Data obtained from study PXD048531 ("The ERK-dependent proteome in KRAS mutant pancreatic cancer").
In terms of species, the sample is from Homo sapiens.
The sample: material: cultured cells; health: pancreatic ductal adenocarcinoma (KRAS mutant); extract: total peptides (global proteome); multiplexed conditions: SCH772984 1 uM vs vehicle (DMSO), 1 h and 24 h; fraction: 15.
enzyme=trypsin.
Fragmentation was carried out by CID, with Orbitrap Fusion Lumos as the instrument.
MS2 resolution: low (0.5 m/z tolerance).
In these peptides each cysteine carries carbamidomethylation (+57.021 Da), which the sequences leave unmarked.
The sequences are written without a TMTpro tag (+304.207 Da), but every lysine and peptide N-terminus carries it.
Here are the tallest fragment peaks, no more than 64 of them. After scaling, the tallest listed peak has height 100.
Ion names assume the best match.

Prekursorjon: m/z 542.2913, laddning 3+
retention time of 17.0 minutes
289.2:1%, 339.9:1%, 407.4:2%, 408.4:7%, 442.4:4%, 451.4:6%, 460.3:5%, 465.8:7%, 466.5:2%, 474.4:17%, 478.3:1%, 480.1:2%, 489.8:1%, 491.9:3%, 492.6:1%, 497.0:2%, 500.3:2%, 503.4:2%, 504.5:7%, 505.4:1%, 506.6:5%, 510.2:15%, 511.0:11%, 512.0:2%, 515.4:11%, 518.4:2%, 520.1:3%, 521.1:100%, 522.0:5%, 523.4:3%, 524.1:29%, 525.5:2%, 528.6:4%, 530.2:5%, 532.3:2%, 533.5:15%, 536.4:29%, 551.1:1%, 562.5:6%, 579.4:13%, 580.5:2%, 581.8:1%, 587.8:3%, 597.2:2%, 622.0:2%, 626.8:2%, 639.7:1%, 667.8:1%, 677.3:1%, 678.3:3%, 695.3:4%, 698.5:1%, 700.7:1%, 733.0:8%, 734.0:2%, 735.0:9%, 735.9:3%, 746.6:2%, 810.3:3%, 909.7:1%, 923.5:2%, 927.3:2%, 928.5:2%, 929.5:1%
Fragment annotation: 451.4 y1; 579.4 y2; 408.4 y4^2; 530.2 y6^2; 695.3 b3; 810.3 b4; 474.4 b5^2; 524.1 b6^2; 521.1 y6-H2O^2; 536.4 parent-H2O^3; 580.5 y2 13C
Likeliest peptide: M[Oxidation]NEDHVQK
Confidence: very high
Elemental formula: C56[13C]14H115N15[15N]4O22S
Monoisotopic mass: 1623.8536 Da
Precursor error: -0.9 ppm
Bond coverage: 6 of 7
Protein's organism: Homo sapiens
Observed mass: 1623.852 Da